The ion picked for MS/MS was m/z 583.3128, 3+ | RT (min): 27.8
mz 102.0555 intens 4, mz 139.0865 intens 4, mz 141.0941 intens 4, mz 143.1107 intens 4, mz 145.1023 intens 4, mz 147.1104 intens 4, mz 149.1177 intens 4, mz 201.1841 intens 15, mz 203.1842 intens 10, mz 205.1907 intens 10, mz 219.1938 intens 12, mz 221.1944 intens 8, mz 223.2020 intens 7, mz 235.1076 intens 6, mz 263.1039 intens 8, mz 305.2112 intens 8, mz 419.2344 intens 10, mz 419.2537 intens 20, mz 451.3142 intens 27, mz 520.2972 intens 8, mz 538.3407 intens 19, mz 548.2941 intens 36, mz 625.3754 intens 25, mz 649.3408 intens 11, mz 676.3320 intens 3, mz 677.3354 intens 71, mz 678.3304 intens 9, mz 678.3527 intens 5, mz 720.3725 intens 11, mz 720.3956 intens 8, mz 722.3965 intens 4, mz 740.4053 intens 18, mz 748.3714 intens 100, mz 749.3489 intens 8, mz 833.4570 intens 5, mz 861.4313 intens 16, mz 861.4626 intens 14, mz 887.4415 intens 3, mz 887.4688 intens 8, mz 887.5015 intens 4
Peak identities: 451.3142 [y1]; 538.3407 [y2]; 625.3754 [y3]; 740.4053 [y4]; 887.4688 [y5]; 419.2537 [b1]; 548.2941 [b2]; 677.3354 [b3]; 748.3714 [b4]; 861.4626 [b5]; 722.3965 [y4-H2O]; 520.2972 [a2]; 649.3408 [a3]; 720.3725 [a4]; 833.4570 [a5]; 102.0555 [immonium E]; 305.2112 [cleaved tag]
Sequences that fit:
* [+304.2054]-NEEAIFDSSK[+304.2054] - secure, 99%
Mods: an iTRAQ 8-plex tag on the N-terminus and an iTRAQ 8-plex tag on K10
Chemical formula: C62[13C]14H122N18[15N]2O26
Theoretical neutral mass: 1746.9250 Da
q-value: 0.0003
Protein: Titin (TTN, A0ABI8A553)
Protein positions: 14818-14827
Species: Felis catus
Neutral mass: 1746.917 Da

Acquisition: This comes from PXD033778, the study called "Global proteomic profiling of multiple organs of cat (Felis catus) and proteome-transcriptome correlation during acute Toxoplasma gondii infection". Organism: Felis catus. Sample conditions: time: 7 days post-infection. Cleavage enzyme: trypsin. Acquisition instrument: TripleTOF 5600.